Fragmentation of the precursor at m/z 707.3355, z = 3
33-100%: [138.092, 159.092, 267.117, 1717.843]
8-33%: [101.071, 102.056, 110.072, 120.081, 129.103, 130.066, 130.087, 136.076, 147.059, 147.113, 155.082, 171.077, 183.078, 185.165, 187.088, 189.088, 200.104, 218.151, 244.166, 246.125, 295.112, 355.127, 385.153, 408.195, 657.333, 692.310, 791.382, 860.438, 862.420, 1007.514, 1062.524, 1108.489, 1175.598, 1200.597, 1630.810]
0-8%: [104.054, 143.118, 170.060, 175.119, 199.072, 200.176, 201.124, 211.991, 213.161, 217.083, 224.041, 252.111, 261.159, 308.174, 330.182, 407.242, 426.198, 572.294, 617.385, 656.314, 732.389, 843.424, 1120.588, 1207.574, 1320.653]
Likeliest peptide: ESWSGFGGHLSIAVSEEEAK (prob. 99%)
Modifications: none | Molecular formula: C93H138N24O33 | Calculated monoisotopic mass: 2118.9858 Da | Precursor error: -0.5 ppm | Explained intensity: 47% | Backbone bonds with an ion: 9 of 19 | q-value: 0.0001 | Source protein: Pantothenate kinase (coaA, P54556) | Location: 18-37 | Taxon: Bacillus subtilis | Neutral mass: 2118.985 Da | Order taken from the database: E1-S2, G5-L10, S11-I12, S15-E18
Fragment ions: a1 (102.056), imm(H) (110.072), imm(F) (120.081), y1-H2O (129.103), y1-NH3 (130.087), y1 (147.113), imm(W) (159.092), a2 (189.088), b2-H2O (199.072), y2-NH3 (201.124), b2 (217.083), y2 (218.151), internal-GGH (252.111), internal-GHL (308.174), b3-H2O (385.153), b13-H2O^2+ (656.314), y6 (692.310), y7 (791.382), y8 (862.420), y10 (1062.524), y16 (1630.810), y17 (1717.843)

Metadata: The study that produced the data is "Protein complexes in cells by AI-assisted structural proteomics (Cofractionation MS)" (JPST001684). Organism(s): Bacillus subtilis subsp. subtilis str. 168. Conditions of this sample: strain: 168. Digestion of the proteins employed trypsin. Mass spectrometer used: Q Exactive.